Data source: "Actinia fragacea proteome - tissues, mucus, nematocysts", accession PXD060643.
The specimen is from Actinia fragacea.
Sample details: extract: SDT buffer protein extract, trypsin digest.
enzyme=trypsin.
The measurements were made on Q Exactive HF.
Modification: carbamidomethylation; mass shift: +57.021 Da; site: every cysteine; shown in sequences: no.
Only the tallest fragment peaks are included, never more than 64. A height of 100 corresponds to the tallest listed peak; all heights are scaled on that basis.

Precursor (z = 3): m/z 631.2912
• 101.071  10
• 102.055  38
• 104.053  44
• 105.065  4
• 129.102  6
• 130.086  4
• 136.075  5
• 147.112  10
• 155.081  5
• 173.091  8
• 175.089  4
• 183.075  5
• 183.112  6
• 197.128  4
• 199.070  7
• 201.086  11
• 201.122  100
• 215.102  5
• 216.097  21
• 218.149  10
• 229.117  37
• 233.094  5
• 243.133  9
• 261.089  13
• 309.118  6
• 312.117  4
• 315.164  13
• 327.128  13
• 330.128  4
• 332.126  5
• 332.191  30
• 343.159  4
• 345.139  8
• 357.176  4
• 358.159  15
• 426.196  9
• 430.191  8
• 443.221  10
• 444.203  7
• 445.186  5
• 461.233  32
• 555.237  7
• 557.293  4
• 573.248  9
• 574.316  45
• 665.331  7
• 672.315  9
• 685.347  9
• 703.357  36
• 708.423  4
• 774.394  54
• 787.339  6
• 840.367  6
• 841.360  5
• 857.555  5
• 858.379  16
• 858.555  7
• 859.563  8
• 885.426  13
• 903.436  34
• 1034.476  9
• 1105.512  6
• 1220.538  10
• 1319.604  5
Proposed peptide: DLESQVDAMEAELENAK
Confidence: 99%
Also possible: -
Precursor mass error: +0.0 ppm; Cleavages seen: 15 of 16; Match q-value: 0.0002; Neutral mass: 1890.852 Da; Order not shown by the fragments: D1-L2
What each peak is: 201.122: a2 | 774.394: y7 | 574.316: y5 | 104.053: immonium M | 102.055: immonium E | 229.117: b2 | 703.357: y6 | 903.436: y8 | 461.233: y4 | 332.191: y3 | 216.097: internal-SQ | 858.379: b8 | 358.159: b3 | 315.164: y3-NH3 | 261.089: internal-ME | 885.426: y8-H2O | 327.128: internal-ESQ-H2O | 201.086: internal-EA | 1220.538: y11 | 218.149: y2 | 147.112: y1 | 443.221: y4-H2O | 101.071: immonium Q | 573.248: b5 | 1034.476: y9 | 685.347: y6-H2O | 672.315: b6 | 243.133: internal-LE | 345.139: internal-ESQ | 173.091: internal-EA-CO | 430.191: internal-SQVD | 444.203: y4-NH3 | 555.237: b5-H2O | 1105.512: y10 | 129.102: y1-H2O | 840.367: b8-H2O | 787.339: b7 | 233.094: internal-ME-CO | 332.126: internal-AME | 445.186: b4 | 215.102: internal-VD | 1319.604: y12 | 841.360: b8-NH3 | 183.075: internal-EA-H2O | 343.159: internal-QVD | 557.293: y5-NH3 | 330.128: internal-EAE | 357.176: internal-LEN | 130.086: y1-NH3 | 312.117: internal-EAE-H2O